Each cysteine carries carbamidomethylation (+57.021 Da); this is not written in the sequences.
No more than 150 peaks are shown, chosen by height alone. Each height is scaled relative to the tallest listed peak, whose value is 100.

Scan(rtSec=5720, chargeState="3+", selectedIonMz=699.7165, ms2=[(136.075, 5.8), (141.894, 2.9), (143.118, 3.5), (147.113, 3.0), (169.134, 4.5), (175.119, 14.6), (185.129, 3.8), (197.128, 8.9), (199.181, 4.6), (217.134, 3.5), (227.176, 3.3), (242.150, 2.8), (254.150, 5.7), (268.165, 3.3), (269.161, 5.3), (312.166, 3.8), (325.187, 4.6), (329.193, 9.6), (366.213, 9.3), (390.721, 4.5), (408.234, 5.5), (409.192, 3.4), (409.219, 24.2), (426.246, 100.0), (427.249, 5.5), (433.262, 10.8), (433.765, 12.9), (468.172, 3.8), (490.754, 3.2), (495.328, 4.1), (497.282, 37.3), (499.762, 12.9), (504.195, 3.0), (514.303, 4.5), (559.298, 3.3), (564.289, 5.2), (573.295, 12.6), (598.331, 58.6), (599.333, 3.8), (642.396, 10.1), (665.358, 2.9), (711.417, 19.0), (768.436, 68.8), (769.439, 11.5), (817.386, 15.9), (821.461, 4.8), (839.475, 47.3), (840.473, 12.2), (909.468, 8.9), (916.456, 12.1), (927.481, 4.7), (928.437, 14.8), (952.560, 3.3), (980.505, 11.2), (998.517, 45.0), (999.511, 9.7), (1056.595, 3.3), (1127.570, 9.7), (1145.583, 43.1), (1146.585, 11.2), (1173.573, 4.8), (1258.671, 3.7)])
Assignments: 175.119 [y1], 329.193 [y3], 426.246 [y4], 497.282 [y5], 598.331 [y6], 711.417 [y7], 768.436 [y8], 839.475 [y9], 952.560 [y10], 504.195 [b5], 927.481 [b9], 998.517 [b10], 499.762 [b10^2], 1145.583 [b11], 573.295 [b11^2], 1258.671 [b12], 665.358 [b13^2], 312.166 [y3-NH3], 408.234 [y4-H2O], 409.219 [y4-NH3], 821.461 [y9-H2O], 909.468 [b9-H2O], 980.505 [b10-H2O], 490.754 [b10-H2O^2], 1127.570 [b11-H2O], 564.289 [b11-H2O^2], 169.134 [int(PV-CO)], 185.129 [int(IA)], 197.128 [int(PV)], 242.150 [int(IAG)], 514.303 [int(PVVAF)], 427.249 [y4 13C], 599.333 [y6 13C], 769.439 [y8 13C], 840.473 [y9 13C], 999.511 [b10 13C], 1146.585 [b11 13C]
Peptide matches: {"ESGTEKPVVAFIAGLTAPPGR": "99%"}
Elemental formula: C94H153N25O29
Theoretical neutral mass: 2096.1266 Da
Matched intensity: 80%
Bond coverage: 12 of 20
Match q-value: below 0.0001
Protein match: Succinate--CoA ligase [ADP-forming] subunit alpha, mitochondrial (KK1_010670, A0A151TWL7)
Protein positions: 251-271
Species: Cajanus cajan
Measured neutral mass: 2096.128 Da
Order not shown by the fragments: E1-E5, K6-V9, P19-G20

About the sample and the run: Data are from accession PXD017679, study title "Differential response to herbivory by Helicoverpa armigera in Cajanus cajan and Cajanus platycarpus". The specimen is from Cajanus cajan. Conditions of this sample: material: leaf. Peptides were produced with trypsin as the protease. MS/MS acquired on Q Exactive HF.